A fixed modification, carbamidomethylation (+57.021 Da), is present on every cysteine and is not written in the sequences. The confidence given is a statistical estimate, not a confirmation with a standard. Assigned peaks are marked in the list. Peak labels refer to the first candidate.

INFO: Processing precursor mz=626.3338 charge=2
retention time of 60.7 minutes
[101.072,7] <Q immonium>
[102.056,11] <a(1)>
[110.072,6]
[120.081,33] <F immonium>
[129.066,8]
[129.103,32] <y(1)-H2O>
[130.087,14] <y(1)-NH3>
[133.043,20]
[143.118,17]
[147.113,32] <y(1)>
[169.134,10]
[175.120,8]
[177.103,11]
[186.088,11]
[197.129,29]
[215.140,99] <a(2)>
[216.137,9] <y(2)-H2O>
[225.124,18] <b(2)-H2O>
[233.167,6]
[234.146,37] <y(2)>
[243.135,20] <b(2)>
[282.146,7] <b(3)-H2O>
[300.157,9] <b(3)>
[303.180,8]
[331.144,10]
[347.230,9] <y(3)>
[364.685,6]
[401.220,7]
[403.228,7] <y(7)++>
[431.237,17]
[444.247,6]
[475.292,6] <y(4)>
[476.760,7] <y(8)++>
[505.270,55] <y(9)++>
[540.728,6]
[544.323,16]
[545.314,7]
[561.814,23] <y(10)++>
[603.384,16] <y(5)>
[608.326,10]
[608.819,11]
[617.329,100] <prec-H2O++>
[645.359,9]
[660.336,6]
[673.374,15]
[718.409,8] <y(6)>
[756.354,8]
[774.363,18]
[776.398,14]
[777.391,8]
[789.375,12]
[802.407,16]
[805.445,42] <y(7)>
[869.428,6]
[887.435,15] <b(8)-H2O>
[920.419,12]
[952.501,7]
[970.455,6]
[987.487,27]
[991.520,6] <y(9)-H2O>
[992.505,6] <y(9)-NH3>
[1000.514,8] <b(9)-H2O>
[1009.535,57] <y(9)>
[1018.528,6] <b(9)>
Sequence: EIGFSDKQISK [99%]
PTMs: none | Calculated mass: 1250.6507 Da | Mass error: +1.9 ppm | Bond coverage: 10 of 10 | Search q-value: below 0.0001 | Precursor neutral mass: 1250.653 Da
Likely interfering peptide: KLSDDNTIGQEEIQQR (3+), giving y(1) 175.120, y(2) 303.180, y(3) 431.237, b(4) 444.247, y(4) 544.323, b(7) 774.363, y(6) 802.407, y(8) 987.487

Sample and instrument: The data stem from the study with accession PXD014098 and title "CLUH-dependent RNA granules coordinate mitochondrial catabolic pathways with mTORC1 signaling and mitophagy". Sample: Mus musculus. The sample: material: primary hepatocytes; genotype: liver-specific Cluh knockout. Digestion enzyme: trypsin. Setup: Q Exactive, HCD.